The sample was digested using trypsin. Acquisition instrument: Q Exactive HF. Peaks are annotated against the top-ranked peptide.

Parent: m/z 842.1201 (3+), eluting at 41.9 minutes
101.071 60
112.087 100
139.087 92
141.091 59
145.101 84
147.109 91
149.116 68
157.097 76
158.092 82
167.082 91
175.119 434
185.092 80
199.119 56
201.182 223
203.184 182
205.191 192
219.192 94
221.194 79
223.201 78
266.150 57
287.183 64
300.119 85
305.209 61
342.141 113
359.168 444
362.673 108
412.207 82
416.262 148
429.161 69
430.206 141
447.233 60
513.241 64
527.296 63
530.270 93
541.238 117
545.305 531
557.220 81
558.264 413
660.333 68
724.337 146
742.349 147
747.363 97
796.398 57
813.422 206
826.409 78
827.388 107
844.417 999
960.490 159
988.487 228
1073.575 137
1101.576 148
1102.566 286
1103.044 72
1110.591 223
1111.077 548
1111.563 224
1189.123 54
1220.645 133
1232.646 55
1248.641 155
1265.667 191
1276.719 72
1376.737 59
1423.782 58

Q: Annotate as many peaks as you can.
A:
ion	m/z
y1 +R	175.119
y3 +QL	416.262
y4 +E	545.305
y5 +D	660.333
y6 +S	747.363
y7 +P	844.417
y8 +K(itraq8)	1276.719
y9 +F	1423.782
b3 +RSD	359.168
b4 +A	430.206
b5 +Q	558.264
b7 +PS	742.349
b9 +VF	988.487
b10 +L	1101.576
b11 +F	1248.641
y1-NH3	158.092
y4-H2O	527.296
y7-H2O	826.409
y7-NH3	827.388
b3-NH3	342.141
b5-NH3	541.238
b7-H2O	724.337
b7-H2O++	362.673
b8-H2O++	412.207
a5	530.270
a9	960.490
a10	1073.575
a11	1220.645
PS-CO internal	157.097
PS-H2O internal	167.082
PS internal	185.092
PSD internal	300.119
PSDE internal	429.161
PSDEQ internal	557.220
imm Q	101.071
imm R-NH3	112.087

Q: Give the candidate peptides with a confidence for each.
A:
- RSDAQPSVFLFK(itraq8)PSDEQLR [confident, 99%]

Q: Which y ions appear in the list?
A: y1, y3, y4, y5, y6, y7, y8 and y9.